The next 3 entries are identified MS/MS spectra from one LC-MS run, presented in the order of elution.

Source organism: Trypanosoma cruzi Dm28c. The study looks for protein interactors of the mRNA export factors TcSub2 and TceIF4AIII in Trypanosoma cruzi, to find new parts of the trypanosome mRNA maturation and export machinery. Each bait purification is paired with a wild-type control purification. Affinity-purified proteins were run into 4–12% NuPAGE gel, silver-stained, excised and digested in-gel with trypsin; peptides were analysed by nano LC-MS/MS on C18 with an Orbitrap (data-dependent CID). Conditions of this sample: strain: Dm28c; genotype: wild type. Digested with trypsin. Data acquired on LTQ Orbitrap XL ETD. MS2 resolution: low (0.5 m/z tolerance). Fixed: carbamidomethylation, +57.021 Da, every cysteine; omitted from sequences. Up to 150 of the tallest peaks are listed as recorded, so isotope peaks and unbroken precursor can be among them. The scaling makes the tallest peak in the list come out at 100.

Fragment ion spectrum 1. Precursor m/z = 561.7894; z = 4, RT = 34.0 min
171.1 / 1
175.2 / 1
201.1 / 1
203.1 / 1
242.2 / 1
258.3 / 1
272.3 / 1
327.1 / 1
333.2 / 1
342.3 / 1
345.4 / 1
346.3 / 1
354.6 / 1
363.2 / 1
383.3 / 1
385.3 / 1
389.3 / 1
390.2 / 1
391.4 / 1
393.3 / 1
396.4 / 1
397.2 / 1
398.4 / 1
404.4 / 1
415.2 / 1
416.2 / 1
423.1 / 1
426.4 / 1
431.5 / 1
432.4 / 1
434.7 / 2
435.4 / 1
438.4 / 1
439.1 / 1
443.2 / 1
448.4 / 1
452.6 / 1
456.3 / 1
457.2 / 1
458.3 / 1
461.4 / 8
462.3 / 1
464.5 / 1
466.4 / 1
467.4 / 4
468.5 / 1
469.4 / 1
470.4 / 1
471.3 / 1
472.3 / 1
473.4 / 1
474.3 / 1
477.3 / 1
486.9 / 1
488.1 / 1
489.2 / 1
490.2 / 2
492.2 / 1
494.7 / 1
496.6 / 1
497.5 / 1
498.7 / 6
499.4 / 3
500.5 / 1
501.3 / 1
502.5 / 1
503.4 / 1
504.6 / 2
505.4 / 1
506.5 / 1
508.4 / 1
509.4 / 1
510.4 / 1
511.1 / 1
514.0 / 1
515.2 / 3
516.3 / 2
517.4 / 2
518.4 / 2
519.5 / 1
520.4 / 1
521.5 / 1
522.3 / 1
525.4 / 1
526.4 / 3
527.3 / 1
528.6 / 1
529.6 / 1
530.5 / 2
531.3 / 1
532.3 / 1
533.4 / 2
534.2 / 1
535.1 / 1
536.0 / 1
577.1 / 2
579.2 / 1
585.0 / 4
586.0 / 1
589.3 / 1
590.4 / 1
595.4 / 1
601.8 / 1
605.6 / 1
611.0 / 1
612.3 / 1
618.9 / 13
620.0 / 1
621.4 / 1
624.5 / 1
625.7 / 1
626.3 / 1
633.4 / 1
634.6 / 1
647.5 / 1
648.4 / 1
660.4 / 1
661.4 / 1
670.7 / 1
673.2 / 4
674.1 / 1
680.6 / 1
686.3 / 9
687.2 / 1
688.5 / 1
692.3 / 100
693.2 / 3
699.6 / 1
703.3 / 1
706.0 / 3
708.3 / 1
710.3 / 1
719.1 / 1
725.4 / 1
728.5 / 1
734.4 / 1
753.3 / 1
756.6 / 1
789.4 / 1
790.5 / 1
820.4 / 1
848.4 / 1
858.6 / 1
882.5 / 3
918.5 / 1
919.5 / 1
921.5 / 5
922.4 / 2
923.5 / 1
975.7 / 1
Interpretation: AVGYTLEKDDGVQQSGAPRPR
Certainty: 0.99
Chemical formula: C95H154N30O33
Mass error: -0.4 ppm
Explained intensity: 45%
Peaks accounted for: [(577.1, "y11++"), (585.0, "y16+++"), (618.9, "y17+++"), (673.2, "y18+++"), (686.3, "y19-H2O+++"), (692.3, "y13++ or y19+++")]

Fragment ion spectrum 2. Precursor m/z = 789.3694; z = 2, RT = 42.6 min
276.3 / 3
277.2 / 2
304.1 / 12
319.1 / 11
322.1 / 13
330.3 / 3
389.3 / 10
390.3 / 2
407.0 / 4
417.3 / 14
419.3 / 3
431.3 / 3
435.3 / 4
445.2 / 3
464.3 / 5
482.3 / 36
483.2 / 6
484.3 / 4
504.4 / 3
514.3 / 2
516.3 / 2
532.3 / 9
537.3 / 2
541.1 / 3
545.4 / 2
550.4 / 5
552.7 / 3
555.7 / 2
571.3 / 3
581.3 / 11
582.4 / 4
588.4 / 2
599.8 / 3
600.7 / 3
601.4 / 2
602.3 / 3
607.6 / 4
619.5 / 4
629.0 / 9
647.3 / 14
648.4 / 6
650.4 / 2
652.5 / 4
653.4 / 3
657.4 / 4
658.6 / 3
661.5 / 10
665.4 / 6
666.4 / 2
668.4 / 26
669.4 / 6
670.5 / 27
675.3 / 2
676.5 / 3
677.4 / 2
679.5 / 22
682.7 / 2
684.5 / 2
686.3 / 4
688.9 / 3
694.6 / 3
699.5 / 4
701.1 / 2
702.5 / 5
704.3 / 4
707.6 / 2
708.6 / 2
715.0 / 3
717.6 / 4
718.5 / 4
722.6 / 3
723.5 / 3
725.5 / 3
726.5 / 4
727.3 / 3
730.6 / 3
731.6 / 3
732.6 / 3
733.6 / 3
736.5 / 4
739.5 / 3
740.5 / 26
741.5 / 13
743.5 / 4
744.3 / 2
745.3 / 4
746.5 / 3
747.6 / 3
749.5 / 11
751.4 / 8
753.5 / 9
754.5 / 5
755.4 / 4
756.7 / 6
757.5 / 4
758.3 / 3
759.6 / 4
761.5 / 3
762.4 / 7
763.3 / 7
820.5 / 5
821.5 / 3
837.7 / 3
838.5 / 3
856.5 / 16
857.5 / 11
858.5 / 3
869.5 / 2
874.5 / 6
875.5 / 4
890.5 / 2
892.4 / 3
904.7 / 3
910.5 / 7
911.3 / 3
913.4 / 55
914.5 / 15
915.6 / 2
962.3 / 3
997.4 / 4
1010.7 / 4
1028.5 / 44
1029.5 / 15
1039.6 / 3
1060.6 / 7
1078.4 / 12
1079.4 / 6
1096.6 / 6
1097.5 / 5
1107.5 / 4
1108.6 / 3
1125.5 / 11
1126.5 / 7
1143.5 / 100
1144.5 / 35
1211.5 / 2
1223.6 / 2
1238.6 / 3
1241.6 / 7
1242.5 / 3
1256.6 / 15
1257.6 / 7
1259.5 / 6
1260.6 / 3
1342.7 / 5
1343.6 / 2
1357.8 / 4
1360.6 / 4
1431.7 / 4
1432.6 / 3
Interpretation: GYTIDDGSTSVYTAK
Certainty: 0.99
Chemical formula: C68H104N16O27
Mass error: -0.9 ppm
Explained intensity: 60%
Peaks accounted for: [(319.1, "y3"), (482.3, "y4"), (581.3, "y5"), (668.4, "y6"), (856.5, "y8"), (913.4, "y9"), (1028.5, "y10"), (1143.5, "y11"), (1256.6, "y12"), (629.0, "y12++"), (679.5, "y13++"), (322.1, "b3"), (435.3, "b4"), (997.4, "b10"), (1096.6, "b11"), (1259.5, "b12"), (1360.6, "b13"), (1431.7, "b14"), (464.3, "y4-H2O"), (751.4, "y7-H2O"), (1125.5, "y11-H2O"), (1238.6, "y12-H2O"), (670.5, "y13-H2O++"), (304.1, "b3-H2O"), (417.3, "b4-H2O"), (532.3, "b5-H2O"), (647.3, "b6-H2O"), (704.3, "b7-H2O"), (892.4, "b9-H2O"), (1078.4, "b11-H2O"), (1241.6, "b12-H2O"), (483.2, "y4 isotope"), (582.4, "y5 isotope"), (648.4, "b6-H2O isotope"), (669.4, "y6 isotope"), (857.5, "y8 isotope"), (914.5, "y9 isotope"), (1029.5, "y10 isotope"), (1079.4, "b11-H2O isotope"), (1144.5, "y11 isotope"), (1242.5, "b12-H2O isotope"), (1257.6, "y12 isotope"), (1260.6, "b12 isotope"), (1432.6, "b14 isotope")]

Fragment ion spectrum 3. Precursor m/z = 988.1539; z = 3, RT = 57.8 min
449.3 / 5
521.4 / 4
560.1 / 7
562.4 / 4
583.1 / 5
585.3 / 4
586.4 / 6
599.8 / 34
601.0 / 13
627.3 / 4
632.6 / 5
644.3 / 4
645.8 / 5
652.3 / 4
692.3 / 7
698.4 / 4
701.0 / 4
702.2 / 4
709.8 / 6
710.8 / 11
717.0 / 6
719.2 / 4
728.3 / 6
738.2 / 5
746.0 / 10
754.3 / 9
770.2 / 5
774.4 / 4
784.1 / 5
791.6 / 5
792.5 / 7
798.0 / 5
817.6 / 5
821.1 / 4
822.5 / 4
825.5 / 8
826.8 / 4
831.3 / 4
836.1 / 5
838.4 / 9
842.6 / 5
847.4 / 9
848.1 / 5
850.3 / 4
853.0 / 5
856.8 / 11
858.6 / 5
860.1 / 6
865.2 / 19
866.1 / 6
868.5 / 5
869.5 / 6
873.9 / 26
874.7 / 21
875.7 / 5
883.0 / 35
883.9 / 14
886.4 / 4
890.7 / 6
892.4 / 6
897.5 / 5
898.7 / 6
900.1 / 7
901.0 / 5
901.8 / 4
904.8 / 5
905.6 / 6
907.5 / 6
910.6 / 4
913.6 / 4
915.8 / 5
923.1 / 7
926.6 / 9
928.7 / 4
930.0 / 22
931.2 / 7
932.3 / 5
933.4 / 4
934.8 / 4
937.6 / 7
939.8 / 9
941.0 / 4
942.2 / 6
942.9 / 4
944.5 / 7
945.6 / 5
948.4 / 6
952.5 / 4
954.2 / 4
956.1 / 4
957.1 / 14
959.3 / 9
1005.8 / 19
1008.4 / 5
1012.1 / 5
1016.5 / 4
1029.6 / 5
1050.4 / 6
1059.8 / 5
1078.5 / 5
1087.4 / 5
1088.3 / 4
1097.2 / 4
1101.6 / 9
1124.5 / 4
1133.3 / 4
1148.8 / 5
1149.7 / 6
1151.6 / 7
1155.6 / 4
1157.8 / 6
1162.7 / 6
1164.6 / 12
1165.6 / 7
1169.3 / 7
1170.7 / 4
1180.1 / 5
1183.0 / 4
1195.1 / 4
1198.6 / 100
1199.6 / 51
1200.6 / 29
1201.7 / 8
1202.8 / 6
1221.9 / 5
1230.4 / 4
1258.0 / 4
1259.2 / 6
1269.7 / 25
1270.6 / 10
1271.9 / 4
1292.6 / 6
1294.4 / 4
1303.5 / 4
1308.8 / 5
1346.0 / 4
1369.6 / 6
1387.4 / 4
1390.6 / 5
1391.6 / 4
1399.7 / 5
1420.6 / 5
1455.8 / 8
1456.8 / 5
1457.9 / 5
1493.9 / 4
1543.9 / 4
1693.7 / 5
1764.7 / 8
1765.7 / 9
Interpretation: SGQTFEKDDGVQQSGEAPPVLMVLTSNK
Certainty: 0.90
Chemical formula: C126H204N34O46S
Mass error: +0.3 ppm
Explained intensity: 37%
Peaks accounted for: [(449.3, "y4"), (562.4, "y5"), (792.5, "y7"), (905.6, "y8"), (1101.6, "y10"), (1198.6, "y11"), (599.8, "y11++"), (1269.7, "y12"), (1455.8, "y14"), (959.3, "y27+++"), (1008.4, "b9"), (1164.6, "b11"), (1292.6, "b12"), (1420.6, "b13"), (710.8, "b13++"), (754.3, "b14++"), (1693.7, "b16"), (847.4, "b16++"), (1764.7, "b17"), (883.0, "b17++"), (838.4, "b16-H2O++"), (873.9, "b17-H2O++"), (1165.6, "b11 isotope"), (1199.6, "y11 isotope"), (1270.6, "y12 isotope"), (1456.8, "y14 isotope"), (1765.7, "b17 isotope")]